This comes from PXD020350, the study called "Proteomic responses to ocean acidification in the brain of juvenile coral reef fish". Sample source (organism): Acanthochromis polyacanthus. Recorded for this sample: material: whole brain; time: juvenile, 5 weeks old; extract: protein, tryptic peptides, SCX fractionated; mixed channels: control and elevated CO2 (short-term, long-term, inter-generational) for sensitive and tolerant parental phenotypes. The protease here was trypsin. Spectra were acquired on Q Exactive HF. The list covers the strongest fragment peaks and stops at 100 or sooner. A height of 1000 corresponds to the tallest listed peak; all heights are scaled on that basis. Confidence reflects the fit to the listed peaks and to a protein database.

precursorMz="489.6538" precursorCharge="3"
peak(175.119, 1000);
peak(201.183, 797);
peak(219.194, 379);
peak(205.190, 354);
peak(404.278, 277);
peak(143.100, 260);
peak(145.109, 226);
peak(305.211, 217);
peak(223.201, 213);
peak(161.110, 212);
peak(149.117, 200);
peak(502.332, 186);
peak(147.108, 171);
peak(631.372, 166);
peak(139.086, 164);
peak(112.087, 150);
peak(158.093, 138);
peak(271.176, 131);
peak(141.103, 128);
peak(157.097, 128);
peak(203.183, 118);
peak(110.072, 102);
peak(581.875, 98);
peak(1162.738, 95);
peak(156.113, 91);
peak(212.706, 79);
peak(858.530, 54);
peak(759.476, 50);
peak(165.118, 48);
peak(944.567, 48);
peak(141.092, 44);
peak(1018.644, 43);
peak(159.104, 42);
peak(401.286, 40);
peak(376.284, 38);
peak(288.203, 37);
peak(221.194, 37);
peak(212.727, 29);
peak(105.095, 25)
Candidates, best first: {"(+304.21)-VK(+304.21)ETLLR": 0.98}
Elemental formula: C52[13C]14H119N17[15N]2O17 | Calculated monoisotopic mass: 1465.9442 Da | Bond coverage: 6 of 6 | Observed mass: 1465.940 Da
Marked peaks:
ion	m/z
y1	175.119
y2	288.203
y3	401.286
y4	502.332
y5	631.372
b1	404.278
y1-17	158.093
y2-17	271.176
b5-17	1162.738
b5-17(2+)	581.875
a1	376.284
imm(R-17)	112.087
intact tag	305.211